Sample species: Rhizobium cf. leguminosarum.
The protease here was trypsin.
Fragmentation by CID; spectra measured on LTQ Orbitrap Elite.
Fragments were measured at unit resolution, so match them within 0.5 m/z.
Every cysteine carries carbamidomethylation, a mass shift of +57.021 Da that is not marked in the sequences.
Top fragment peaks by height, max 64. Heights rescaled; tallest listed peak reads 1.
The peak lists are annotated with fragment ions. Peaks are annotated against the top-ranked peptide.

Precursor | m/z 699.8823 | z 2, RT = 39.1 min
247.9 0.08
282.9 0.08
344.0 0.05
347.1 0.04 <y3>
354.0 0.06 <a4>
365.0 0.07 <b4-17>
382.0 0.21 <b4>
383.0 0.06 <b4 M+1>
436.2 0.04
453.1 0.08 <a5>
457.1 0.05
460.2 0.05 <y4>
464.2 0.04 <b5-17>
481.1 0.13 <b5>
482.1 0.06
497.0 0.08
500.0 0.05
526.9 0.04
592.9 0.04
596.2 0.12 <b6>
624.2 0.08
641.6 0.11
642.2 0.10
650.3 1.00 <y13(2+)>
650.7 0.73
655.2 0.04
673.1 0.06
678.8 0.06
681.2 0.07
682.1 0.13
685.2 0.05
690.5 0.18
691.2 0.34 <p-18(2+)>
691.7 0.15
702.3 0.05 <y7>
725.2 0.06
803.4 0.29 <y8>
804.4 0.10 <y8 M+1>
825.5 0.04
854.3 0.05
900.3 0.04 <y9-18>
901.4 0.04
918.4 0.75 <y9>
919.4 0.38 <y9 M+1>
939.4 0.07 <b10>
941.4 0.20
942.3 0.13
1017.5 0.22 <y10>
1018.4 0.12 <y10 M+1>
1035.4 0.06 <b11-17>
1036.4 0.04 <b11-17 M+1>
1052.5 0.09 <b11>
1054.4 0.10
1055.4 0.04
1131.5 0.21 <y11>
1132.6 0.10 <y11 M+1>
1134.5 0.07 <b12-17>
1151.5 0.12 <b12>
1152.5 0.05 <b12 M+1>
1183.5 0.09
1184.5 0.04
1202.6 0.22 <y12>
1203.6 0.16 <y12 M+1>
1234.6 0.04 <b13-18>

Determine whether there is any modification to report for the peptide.
None to report.

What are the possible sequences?
VPANVDTGANLVTK - confident

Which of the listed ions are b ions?
b4, b5, b6, b10, b11 and b12.

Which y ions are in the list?
y3, y4, y7, y8, y9, y10, y11, y12 and y13.